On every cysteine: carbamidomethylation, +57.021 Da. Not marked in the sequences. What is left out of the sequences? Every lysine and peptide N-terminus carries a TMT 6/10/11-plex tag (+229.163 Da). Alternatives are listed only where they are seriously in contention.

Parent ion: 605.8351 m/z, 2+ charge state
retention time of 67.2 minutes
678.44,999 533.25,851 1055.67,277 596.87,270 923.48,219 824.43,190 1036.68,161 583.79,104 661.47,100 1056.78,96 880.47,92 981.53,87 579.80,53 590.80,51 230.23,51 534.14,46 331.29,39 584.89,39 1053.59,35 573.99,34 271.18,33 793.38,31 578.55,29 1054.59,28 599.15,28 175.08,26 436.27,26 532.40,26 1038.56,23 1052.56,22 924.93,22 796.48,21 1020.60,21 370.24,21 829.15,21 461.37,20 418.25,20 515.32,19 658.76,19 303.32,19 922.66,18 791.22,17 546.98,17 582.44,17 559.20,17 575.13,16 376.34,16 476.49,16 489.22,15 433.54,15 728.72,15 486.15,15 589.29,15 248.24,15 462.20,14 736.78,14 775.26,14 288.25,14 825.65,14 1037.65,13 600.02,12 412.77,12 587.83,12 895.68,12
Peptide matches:
1) TSDAGYVLR [almost certain, 99%]
Explained intensity: 68%
Bond coverage: 6 of 8
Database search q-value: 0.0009
Source protein: HECT E3 ubiquitin ligase (PAPYR_1323, A0ABQ8UTH5)
Neutral mass: 1209.656 Da
Residues whose order the peaks leave open: A4-Y6
Fragment assignments:
- y1, 175.08
- y2-NH3, 271.18
- y2, 288.25
- b1, 331.29
- y3-NH3, 370.24
- y4-H2O, 532.40
- b3, 533.25
- b3 13C, 534.14
- p-H2O^2+, 596.87
- b5 or y6-NH3, 661.47
- y6, 678.44
- y7, 793.38
- a6, 796.48
- b6, 824.43
- y8, 880.47
- b7, 923.48
- b8, 1036.68
- b8 13C, 1037.65

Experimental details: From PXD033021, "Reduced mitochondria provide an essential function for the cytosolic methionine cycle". The sample comes from Paratrimastix pyriformis. Sample conditions: material: cells; tmt channels: differential centrifugation subcellular fractions (LOPIT). Cleavage enzyme: trypsin. Spectra were acquired by CID fragmentation; the instrument was Orbitrap Fusion. Fragments were measured at unit resolution, so match them within 0.5 m/z.